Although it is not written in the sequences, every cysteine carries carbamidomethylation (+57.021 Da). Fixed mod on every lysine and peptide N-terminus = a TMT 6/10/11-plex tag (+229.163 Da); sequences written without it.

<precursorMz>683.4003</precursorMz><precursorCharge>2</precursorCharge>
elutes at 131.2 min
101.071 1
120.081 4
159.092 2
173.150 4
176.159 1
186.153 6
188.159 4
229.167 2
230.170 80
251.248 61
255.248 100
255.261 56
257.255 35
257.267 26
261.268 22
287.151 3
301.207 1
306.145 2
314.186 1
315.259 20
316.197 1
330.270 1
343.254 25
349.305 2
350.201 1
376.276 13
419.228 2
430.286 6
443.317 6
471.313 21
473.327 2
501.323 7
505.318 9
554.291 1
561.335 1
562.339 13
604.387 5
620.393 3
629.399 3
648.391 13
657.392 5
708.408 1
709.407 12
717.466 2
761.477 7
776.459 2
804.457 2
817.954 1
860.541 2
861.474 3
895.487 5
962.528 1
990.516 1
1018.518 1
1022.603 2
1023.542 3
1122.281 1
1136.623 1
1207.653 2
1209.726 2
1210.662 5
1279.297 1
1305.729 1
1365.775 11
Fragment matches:
y1 +K 376.276
y2 +E 505.318
y3 +G 562.339
y4 +F 709.407
y5 +W 895.487
y6 +Q 1023.542
b1 +L 343.254
b2 +Q 471.313
b3 +W 657.392
b4 +F 804.457
b5 +G 861.474
b6 +E 990.516
a1 315.259
a2 443.317
a3 629.399
a4 776.459
a6 962.528
immonium Q 101.071
immonium F 120.081
immonium W 159.092
whole tag 230.170
Top candidate: LQWFGEK (0.99)
Modifications: only the fixed ones | Mass error: +0.2 ppm | Bond coverage: 6 of 6 | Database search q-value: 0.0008 | Precursor neutral mass: 1364.786 Da
Further peaks fit a co-eluting peptide: ISAFIVEK [z=2] - b2 430.286, b3 501.323, y3 604.387, b4 648.391, y4 717.466, b5 761.477, b6 860.541, y7 1022.603

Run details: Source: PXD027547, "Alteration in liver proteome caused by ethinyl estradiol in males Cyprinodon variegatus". In terms of species, the sample is from Cyprinodon variegatus. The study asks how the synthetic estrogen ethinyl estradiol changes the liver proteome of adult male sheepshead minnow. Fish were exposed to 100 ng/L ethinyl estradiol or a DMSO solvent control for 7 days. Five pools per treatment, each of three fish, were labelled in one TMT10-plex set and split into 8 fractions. The sample: run type: fraction series; material: liver; sex: male; TMT mix: 5 ethinyl estradiol 100 ng/L pools and 5 solvent control (DMSO) pools; time: 7 days exposure. Enzyme used for proteolysis: trypsin. Analysis was carried out on LTQ Orbitrap Elite.